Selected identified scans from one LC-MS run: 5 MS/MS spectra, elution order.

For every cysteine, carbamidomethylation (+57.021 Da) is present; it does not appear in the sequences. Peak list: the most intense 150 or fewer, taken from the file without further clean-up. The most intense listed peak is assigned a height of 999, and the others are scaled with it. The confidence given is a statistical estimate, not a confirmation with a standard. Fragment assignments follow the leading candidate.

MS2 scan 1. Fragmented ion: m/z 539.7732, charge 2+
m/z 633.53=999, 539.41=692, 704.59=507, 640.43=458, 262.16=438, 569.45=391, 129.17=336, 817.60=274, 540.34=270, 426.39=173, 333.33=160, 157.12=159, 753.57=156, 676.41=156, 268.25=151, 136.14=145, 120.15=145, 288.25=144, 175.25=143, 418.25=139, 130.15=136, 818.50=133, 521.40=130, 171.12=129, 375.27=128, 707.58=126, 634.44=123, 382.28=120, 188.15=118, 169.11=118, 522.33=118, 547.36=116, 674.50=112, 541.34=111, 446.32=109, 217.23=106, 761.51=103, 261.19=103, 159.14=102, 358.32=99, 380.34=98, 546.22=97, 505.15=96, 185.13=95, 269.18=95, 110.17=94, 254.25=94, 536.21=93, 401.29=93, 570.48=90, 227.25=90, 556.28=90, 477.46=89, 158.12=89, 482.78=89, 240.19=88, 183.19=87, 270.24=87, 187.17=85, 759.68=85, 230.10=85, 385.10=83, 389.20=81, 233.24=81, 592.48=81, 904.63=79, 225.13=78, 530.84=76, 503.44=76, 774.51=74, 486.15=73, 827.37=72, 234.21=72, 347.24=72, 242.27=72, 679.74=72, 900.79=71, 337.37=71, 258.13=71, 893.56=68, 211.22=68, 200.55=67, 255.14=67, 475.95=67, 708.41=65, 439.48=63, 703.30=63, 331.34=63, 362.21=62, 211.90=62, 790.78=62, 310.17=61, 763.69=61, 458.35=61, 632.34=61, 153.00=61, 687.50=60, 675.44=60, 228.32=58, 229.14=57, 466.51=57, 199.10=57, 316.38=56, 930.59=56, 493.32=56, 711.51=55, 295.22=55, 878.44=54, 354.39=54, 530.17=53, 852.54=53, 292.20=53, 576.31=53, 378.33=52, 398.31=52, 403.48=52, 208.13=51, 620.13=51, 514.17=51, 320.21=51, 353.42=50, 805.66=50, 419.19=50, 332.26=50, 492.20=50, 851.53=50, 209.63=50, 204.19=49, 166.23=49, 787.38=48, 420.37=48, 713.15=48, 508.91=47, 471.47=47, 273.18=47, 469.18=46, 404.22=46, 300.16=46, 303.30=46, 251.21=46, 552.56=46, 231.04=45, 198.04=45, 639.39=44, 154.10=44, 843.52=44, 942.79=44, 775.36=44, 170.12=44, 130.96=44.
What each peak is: 175.25: y1 | 633.53: y5 | 704.59: y6 | 817.60: y7 | 262.16: b3 | 375.27: b4 | 446.32: b5 | 904.63: b9 | 687.50: y6-NH3 | 634.44: y5+i | 818.50: y7+i
Candidates, best first:
1) GGM[+15.9949]IAPM[+15.9949]ITR, probability 0.99
PTMs: oxidation on M3 and oxidation on M7
Calculated mass: 1077.5311 Da
Precursor error: +0.7 ppm
Protein's organism: Deinococcus radiodurans
Observed mass: 1077.532 Da

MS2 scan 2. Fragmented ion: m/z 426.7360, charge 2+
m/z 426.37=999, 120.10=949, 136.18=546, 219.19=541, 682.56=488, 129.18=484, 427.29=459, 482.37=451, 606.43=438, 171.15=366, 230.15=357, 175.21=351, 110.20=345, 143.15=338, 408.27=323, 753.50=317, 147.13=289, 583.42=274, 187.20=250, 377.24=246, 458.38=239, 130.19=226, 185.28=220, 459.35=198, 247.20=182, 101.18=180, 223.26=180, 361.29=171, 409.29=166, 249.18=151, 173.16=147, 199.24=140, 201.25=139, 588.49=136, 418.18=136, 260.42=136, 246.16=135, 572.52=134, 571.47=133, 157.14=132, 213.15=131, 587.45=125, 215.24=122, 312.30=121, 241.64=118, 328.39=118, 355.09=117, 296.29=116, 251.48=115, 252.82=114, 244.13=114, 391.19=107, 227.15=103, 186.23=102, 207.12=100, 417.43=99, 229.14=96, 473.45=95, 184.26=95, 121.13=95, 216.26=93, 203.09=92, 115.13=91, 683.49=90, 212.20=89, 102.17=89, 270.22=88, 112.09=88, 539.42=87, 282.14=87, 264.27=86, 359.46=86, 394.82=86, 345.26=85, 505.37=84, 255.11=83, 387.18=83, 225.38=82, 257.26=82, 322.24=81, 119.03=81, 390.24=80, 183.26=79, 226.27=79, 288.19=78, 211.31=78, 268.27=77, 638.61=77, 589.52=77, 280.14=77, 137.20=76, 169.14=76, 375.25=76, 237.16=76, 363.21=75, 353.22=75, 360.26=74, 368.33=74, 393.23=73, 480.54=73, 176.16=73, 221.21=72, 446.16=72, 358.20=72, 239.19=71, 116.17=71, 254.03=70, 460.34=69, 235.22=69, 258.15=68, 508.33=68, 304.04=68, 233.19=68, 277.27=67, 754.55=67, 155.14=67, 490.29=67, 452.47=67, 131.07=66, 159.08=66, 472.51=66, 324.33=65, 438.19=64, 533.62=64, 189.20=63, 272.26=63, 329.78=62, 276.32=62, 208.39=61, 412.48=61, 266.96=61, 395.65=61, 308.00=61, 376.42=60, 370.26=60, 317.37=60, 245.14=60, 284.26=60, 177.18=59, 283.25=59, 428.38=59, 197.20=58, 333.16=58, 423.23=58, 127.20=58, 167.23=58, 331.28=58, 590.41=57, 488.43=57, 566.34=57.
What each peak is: 147.13: y1 | 246.16: y2 | 377.24: y3 | 505.37: y4 | 606.43: y5 | 753.50: y6 | 247.20: b2 | 129.18: y1-H2O | 229.14: b2-H2O | 219.19: a2 | 120.10: imm. F | 754.55: y6+i
Candidates, best first:
1) VFTQMVK, probability 0.99
PTMs: none
Calculated mass: 851.4575 Da
Precursor error: -0.1 ppm
Protein's organism: Deinococcus radiodurans
Observed mass: 851.457 Da

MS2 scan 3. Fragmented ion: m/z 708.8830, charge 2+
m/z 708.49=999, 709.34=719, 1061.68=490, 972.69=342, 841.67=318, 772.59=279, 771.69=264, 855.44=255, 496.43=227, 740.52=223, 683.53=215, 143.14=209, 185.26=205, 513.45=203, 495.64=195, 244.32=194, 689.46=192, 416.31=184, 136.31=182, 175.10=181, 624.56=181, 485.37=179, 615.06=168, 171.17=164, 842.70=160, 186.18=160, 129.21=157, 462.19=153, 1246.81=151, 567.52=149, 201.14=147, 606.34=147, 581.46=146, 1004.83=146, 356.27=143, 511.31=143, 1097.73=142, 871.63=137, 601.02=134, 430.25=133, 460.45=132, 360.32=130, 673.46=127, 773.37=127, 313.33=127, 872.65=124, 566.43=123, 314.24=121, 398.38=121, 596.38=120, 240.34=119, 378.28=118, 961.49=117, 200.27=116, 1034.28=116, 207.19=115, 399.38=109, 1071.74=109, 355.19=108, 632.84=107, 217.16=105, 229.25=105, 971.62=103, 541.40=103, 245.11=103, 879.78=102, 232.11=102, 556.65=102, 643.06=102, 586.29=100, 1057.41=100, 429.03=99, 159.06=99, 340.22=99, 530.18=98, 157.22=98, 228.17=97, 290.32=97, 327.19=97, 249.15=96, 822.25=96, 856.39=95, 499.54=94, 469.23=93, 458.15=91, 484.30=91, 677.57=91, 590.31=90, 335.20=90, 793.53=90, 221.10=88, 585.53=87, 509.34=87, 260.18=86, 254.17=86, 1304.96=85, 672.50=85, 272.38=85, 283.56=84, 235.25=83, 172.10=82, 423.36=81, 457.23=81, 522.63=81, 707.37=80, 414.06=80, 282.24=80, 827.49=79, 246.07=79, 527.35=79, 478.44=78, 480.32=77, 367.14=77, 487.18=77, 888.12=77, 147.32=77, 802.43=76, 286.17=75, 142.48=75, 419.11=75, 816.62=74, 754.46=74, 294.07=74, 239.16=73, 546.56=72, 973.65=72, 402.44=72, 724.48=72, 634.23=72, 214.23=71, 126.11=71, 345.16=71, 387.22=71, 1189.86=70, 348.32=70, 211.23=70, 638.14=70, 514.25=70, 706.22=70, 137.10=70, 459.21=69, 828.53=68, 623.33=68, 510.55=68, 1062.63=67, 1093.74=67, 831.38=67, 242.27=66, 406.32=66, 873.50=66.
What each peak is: 175.10: y1 | 513.45: y5 | 683.53: y7 | 740.52: y8 | 841.67: y9 | 1061.68: y11 | 1189.86: y12 | 1246.81: y13 | 171.17: b2 | 228.17: b3 | 356.27: b4 | 961.49: b11 | 157.22: y1-H2O | 229.25: y2-NH3 | 143.14: a2 | 200.27: a3 | 136.31: imm. Y | 842.70: y9+i | 1062.63: y11+i
Candidates, best first:
1) AVGQGYTGGLGPLAR, probability 0.99
PTMs: none
Calculated mass: 1415.7521 Da
Precursor error: -0.5 ppm
Protein's organism: Deinococcus radiodurans
Observed mass: 1415.751 Da

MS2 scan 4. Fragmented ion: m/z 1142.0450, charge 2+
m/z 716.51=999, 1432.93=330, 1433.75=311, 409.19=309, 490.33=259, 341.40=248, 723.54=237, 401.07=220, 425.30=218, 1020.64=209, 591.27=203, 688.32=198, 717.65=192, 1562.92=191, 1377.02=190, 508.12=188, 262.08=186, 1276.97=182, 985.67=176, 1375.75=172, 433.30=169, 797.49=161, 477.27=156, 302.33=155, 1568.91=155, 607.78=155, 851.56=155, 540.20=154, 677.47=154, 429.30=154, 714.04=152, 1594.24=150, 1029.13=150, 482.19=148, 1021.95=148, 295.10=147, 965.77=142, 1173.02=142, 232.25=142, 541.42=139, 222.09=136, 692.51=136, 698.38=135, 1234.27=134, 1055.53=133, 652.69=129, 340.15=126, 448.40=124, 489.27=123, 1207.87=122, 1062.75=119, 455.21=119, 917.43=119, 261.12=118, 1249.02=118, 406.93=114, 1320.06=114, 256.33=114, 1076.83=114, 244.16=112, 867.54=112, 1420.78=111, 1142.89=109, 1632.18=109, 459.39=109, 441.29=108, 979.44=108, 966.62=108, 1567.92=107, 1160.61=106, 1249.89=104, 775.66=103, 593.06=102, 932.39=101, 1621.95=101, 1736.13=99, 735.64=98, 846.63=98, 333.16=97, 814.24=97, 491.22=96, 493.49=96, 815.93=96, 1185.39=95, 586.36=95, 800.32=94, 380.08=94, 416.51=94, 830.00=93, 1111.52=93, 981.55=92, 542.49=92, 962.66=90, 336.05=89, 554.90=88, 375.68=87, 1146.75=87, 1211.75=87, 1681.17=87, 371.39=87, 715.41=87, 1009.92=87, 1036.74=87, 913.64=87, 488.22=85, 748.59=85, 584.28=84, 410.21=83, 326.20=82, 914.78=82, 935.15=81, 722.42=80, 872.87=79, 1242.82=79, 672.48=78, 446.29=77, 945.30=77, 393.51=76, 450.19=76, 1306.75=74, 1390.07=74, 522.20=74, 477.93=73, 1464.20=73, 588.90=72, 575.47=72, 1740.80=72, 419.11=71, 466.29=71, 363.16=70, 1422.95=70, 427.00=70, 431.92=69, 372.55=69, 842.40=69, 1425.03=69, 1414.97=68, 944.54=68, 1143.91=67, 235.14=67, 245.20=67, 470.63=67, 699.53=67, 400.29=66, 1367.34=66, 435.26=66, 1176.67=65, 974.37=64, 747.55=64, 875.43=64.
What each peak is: 490.33: y4 | 716.51: y6 | 1375.75: y12 | 1432.93: y13 | 262.08: b2 | 409.19: b3 | 522.20: b4 | 722.42: b6 | 851.56: b7 | 1567.92: b14 | 698.38: y6-H2O | 797.49: y7-H2O | 244.16: b2-H2O | 575.47: b5-H2O | 410.21: b3+i | 491.22: y4+i | 717.65: y6+i | 1433.75: y13+i
Candidates, best first:
1) FNFLAEEGPANDYVPELTEK, probability 0.90
PTMs: none
Calculated mass: 2282.0743 Da
Precursor error: +0.5 ppm
Protein's organism: Deinococcus radiodurans
Observed mass: 2282.075 Da

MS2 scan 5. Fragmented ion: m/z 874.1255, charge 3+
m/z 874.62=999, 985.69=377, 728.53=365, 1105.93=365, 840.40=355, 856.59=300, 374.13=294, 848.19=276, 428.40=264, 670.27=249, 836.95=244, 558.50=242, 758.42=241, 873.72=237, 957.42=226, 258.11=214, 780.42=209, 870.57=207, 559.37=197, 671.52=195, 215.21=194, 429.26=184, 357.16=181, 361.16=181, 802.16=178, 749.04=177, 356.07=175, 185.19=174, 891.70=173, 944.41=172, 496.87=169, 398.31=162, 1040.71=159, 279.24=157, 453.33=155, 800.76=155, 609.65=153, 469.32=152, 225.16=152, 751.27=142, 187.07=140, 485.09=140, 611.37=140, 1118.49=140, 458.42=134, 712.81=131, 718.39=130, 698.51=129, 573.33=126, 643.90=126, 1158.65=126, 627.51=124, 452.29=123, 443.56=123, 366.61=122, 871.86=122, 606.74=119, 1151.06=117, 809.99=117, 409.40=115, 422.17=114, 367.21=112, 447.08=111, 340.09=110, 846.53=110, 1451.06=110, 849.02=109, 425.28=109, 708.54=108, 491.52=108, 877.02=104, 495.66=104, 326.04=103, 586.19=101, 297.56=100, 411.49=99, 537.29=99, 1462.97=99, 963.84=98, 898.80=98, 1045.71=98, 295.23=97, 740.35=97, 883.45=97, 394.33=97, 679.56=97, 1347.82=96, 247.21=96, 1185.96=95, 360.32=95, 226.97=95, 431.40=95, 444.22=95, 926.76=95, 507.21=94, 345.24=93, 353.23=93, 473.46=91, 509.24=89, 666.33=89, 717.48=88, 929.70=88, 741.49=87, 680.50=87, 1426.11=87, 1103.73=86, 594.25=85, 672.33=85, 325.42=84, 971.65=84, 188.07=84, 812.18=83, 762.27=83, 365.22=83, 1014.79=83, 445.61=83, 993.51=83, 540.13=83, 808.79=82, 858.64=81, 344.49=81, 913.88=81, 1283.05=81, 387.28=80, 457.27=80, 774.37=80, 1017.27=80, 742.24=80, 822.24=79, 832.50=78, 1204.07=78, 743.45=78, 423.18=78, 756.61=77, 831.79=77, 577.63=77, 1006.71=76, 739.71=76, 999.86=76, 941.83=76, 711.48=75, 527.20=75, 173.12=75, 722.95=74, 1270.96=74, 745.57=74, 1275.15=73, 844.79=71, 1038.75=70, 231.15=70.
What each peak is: 558.50: y5 | 671.52: y6 | 728.53: y7 | 870.57: y9 | 985.69: y10 | 809.99: y16^2 | 858.64: y17^2 | 215.21: b2 | 457.27: b4 | 1158.65: b11 | 711.48: y7-NH3 | 672.33: y6+i
Candidates, best first:
1) LTEIFETAPGVYSNLDAAGLLAAQR, probability 0.90
PTMs: none
Calculated mass: 2619.3544 Da
Precursor error: +0.1 ppm
Protein's organism: Deinococcus radiodurans
Observed mass: 2619.355 Da

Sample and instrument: The digest was prepared with trypsin. Fragmented by HCD. Fragment masses are of low resolution, good to about 0.5 m/z.